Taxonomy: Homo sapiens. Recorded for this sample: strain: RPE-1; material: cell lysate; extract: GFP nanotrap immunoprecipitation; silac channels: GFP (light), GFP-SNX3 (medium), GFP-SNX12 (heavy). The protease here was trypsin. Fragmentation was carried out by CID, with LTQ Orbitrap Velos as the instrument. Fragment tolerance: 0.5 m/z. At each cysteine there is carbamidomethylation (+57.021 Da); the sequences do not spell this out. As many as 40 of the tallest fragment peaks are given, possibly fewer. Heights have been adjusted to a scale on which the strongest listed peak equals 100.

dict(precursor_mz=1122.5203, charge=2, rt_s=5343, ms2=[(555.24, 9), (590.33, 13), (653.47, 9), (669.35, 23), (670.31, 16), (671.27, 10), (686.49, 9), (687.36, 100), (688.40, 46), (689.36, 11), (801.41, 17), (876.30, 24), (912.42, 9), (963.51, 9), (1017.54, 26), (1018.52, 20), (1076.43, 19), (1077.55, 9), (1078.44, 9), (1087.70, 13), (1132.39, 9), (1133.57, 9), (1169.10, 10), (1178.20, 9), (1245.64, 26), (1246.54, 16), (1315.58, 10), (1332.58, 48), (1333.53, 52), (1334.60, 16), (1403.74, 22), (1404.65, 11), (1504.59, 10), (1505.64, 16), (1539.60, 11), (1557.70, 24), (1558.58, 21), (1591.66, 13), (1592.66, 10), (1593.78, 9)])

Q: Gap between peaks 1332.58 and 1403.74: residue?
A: Observed 71.16, residue mass 71.04, matched to alanine (A).

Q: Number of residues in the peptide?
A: 20 residues.

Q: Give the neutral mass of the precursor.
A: M = (m/z − 1.00728) × 2 = 2243.026 Da.

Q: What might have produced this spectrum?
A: {"SLEYCSTASIDSENPPDLNK[Label:2H(4)]": 0.99}

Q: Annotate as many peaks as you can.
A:
| m/z | ion |
|---|---|
| 687.36 | y6 |
| 1332.58 | y12 |
| 688.40 | y6+i |
| 1245.64 | y11 |
| 1017.54 | y9 |
| 876.30 | y16(2+) |
| 1557.70 | b14 |
| 669.35 | y6-H2O |
| 1403.74 | y13 |
| 1558.58 | b14+i |
| 1018.52 | y9+i |
| 801.41 | y7 |
| 1246.54 | y11+i |
| 590.33 | y5 |
| 1591.66 | y15 |
| 1539.60 | b14-H2O |
| 1404.65 | y13+i |
| 1315.58 | y12-NH3 |
| 1592.66 | y15+i |
| 1504.59 | y14 |
| 1132.39 | y10 |
| 912.42 | b8 or y8-H2O |

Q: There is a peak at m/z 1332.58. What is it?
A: Ion: y12. m/z: 1332.58. Corresponds to the last 12 residues (SIDSENPPDLNK), charge 1+.